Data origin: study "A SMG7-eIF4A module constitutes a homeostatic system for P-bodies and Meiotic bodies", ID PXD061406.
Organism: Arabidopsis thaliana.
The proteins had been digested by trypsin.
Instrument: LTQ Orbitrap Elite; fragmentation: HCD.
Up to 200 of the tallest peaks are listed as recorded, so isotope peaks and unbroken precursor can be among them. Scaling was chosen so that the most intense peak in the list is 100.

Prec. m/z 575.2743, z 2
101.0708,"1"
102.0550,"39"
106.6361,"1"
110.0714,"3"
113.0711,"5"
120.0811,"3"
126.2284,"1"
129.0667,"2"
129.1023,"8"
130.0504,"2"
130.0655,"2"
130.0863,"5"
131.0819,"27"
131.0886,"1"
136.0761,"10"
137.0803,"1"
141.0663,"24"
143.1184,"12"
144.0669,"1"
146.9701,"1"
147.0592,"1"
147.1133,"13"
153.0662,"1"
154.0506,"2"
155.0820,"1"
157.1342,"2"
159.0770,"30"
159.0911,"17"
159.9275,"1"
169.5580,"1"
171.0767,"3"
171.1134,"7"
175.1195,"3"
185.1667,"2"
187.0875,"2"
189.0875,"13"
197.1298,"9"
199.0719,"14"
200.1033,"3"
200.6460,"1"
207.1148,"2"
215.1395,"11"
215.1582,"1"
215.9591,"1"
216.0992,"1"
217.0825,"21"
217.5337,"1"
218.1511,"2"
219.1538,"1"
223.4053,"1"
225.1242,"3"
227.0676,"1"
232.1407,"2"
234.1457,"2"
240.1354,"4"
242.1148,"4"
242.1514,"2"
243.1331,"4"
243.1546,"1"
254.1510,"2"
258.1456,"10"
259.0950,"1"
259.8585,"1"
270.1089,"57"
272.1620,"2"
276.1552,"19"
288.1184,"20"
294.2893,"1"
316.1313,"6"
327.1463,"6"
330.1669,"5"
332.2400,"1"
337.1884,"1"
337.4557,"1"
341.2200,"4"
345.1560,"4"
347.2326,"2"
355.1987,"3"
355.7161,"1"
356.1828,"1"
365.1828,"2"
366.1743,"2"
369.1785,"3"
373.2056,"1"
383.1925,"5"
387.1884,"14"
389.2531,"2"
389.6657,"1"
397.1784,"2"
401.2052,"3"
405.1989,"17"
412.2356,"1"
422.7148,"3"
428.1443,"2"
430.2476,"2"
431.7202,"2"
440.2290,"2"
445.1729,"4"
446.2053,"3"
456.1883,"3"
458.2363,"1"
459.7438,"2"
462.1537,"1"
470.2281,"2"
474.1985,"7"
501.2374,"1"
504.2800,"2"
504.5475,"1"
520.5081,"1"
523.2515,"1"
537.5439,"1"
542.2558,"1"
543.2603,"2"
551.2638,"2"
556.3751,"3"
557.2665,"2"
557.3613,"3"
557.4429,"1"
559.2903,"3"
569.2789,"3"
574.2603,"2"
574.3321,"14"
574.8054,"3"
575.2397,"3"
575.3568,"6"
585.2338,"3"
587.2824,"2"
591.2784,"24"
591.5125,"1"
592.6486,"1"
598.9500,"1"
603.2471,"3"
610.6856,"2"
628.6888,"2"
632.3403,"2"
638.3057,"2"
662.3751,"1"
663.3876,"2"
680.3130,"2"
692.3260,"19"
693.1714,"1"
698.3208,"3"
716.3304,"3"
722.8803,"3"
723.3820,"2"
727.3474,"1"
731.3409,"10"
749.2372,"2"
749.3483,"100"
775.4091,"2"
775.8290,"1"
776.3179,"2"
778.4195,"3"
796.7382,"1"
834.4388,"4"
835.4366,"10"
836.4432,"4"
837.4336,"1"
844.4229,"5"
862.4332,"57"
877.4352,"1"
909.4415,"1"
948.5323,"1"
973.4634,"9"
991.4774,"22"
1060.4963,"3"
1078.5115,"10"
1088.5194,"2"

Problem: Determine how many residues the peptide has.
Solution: 10 residues in total.

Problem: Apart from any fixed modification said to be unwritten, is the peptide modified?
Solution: No, there is none to report.

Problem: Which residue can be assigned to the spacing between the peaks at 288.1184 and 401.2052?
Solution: The gap amounts to 113.0868; the matching residue is leucine or isoleucine (L/I) at residue mass 113.0841.

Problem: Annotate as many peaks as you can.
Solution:
m/z 147.11: y1
m/z 276.16: y2
m/z 405.20: y3
m/z 591.28: y4
m/z 692.33: y5
m/z 749.35: y6
m/z 862.43: y7
m/z 431.72: y7^2
m/z 991.48: y8
m/z 1078.51: y9
m/z 159.08: b2
m/z 288.12: b3
m/z 401.21: b4
m/z 129.10: y1-H2O
m/z 130.09: y1-NH3
m/z 258.15: y2-H2O
m/z 387.19: y3-H2O
m/z 731.34: y6-H2O
m/z 366.17: y6-H2O^2
m/z 844.42: y7-H2O
m/z 422.71: y7-H2O^2
m/z 973.46: y8-H2O
m/z 1060.50: y9-H2O
m/z 141.07: b2-H2O
m/z 270.11: b3-H2O
m/z 383.19: b4-H2O
m/z 727.35: b7-H2O
m/z 131.08: a2
m/z 143.12: LG-CO internal
m/z 171.11: LG internal
m/z 189.09: SE-CO internal
m/z 199.07: SE-H2O internal
m/z 215.14: EL-CO internal
m/z 217.08: SE internal
m/z 225.12: EL-H2O internal
m/z 243.13: EL internal
m/z 254.15: LGT-H2O internal
m/z 259.10: EE internal
m/z 272.16: LGT internal
m/z 316.13: WE internal
m/z 327.15: GTW-H2O internal
m/z 330.17: SEL internal
m/z 345.16: GTW internal
m/z 445.17: WEE internal
m/z 474.20: GTWE internal
m/z 102.06: imm E
m/z 159.09: imm W
m/z 131.09: y1-NH3 isotope

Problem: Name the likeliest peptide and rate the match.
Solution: ASELGTWEEK
Probability: 0.99
Other candidates: -

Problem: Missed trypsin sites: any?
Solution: Zero.